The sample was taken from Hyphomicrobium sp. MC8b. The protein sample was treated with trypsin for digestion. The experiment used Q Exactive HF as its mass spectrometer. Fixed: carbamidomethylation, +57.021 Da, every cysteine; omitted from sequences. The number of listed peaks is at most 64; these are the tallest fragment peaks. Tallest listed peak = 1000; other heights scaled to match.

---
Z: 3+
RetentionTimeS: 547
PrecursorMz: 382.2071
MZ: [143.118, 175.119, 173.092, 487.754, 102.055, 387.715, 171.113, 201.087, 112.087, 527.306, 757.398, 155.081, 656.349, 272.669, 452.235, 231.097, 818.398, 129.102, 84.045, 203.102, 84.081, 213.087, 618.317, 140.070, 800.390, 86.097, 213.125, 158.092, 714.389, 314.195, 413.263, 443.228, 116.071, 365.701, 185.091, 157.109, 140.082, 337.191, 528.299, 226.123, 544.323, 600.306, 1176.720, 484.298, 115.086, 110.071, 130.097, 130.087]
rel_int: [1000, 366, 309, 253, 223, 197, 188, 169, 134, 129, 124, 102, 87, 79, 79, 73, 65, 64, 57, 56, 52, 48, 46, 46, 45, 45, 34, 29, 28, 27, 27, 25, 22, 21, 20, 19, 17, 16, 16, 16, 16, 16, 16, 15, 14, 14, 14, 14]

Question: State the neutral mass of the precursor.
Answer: 1143.599 Da, found by subtracting 1.00728 from the m/z and multiplying the difference by 3.

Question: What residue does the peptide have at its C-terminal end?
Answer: Arginine [R].

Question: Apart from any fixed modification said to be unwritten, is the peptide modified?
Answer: No, nothing to report.

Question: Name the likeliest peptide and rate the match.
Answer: AVAETENVRR (99%)

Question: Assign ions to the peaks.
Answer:
* 143.118 = a2
* 175.119 = y1
* 173.092 = internal AE-CO
* 487.754 = y8 2+
* 102.055 = immonium E
* 387.715 = y6 2+
* 171.113 = b2
* 201.087 = internal AE
* 112.087 = immonium R-NH3
* 527.306 = y4-NH3
* 757.398 = y6-NH3
* 656.349 = y5-NH3
* 272.669 = y4 2+
* 452.235 = y7 2+
* 231.097 = internal ET
* 84.045 = immonium E-H2O
* 203.102 = internal ET-CO
* 213.087 = internal ET-H2O
* 158.092 = y1-NH3
* 314.195 = y2-NH3
* 413.263 = y3-NH3
* 443.228 = y7-H2O 2+
* 157.109 = y1-H2O
* 337.191 = y5 2+

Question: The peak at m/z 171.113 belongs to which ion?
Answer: Ion b2 is the peak at m/z 171.113: the first 2 residues (AV), charge 1+.

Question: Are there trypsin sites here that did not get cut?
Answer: Uncut after R9; total 1.

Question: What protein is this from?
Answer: Protein GrpE (grpE, A0A1I7NT79, Hyphomicrobium facile), residues 60 to 69 (shared; other genes: 1).